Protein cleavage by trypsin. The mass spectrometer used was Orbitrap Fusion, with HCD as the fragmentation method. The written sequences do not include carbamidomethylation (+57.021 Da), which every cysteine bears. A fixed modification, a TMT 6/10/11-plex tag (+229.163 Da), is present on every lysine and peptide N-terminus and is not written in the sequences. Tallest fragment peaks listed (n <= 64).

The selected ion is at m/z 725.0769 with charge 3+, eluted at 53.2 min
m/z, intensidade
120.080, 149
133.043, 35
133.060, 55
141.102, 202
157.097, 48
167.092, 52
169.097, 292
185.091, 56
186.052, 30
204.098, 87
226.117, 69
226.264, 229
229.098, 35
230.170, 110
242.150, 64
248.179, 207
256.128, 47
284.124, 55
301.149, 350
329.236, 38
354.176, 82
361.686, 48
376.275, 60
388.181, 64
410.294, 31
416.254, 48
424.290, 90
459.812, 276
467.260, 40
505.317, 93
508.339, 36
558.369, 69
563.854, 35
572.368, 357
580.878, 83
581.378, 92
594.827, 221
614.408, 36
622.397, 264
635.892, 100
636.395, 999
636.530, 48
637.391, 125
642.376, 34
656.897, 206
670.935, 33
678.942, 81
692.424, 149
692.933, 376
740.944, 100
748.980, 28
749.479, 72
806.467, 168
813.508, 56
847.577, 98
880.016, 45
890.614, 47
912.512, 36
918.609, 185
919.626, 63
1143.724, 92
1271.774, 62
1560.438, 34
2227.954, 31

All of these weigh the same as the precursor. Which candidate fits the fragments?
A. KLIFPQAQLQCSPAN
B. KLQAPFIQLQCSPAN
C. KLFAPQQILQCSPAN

Answer: C
Count the b and y ions that match: 7 for A, 9 for B and 16 for C.

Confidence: firm, 99%
Fragment ions: immonium F at 120.080, immonium C(cam) at 133.043, y1 at 133.060, int(AP-CO) at 141.102, int(SP-CO) at 157.097, int(AP) at 169.097, int(SP) at 185.091, y2 at 204.098, int(PQ) at 226.117, whole tag at 230.170, int(QI) at 242.150, int(SPA) at 256.128, y3-NH3 at 284.124, y3 at 301.149, int(PQQ) at 354.176, y4 at 388.181, b3++ at 424.290, b4++ at 459.812, int(PQQI) at 467.260, b5++ at 508.339, b6-NH3++ at 563.854, b6++ at 572.368, b7++ at 636.395, b8++ at 692.933, b9++ at 749.479, b10++ at 813.508, b3 at 847.577, a4 at 890.614, b4 at 918.609, b6 at 1143.724, b7 at 1271.774